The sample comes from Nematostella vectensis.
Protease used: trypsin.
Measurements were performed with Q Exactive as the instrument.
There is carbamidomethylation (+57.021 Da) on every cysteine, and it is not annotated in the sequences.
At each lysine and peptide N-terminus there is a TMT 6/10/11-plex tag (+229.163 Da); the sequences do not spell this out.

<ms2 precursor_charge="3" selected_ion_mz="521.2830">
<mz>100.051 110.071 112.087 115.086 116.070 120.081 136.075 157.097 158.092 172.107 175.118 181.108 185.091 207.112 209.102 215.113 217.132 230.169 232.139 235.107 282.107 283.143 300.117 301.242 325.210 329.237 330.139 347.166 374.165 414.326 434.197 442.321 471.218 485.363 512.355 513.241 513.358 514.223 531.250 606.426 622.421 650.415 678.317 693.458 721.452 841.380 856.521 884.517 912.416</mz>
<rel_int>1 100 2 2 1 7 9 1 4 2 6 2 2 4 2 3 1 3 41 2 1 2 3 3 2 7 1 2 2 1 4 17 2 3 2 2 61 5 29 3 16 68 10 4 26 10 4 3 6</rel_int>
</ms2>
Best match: VLAHAYFPSDGR
Est. probability: 99%
Other candidates: none
Modified residues: only the fixed ones
Explained intensity: 96%
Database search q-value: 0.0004
Taxon: Nematostella vectensis
Precursor neutral mass: 1560.827 Da
Order taken from the database: none
Assignments: 175.118 = y1 | 232.139 = y2 | 347.166 = y3 | 434.197 = y4 | 531.250 = y5 | 678.317 = y6 | 841.380 = y7 | 912.416 = y8 | 329.237 = b1 | 442.321 = b2 | 513.358 = b3 | 650.415 = b4 | 721.452 = b5 | 884.517 = b6 | 158.092 = y1-NH3 | 215.113 = y2-NH3 | 330.139 = y3-NH3 | 513.241 = y5-H2O | 514.223 = y5-NH3 | 301.242 = a1 | 414.326 = a2 | 485.363 = a3 | 622.421 = a4 | 693.458 = a5 | 856.521 = a6 | 157.097 = int(PS-CO) | 181.108 = int(AH-CO) | 185.091 = int(PS) | 207.112 = int(AY-CO) | 209.102 = int(AH) | 235.107 = int(AY) | 282.107 = int(PSD-H2O) | 300.117 = int(PSD) | 110.071 = immonium H | 112.087 = immonium R-NH3 | 120.081 = immonium F | 136.075 = immonium Y | 230.169 = tag ion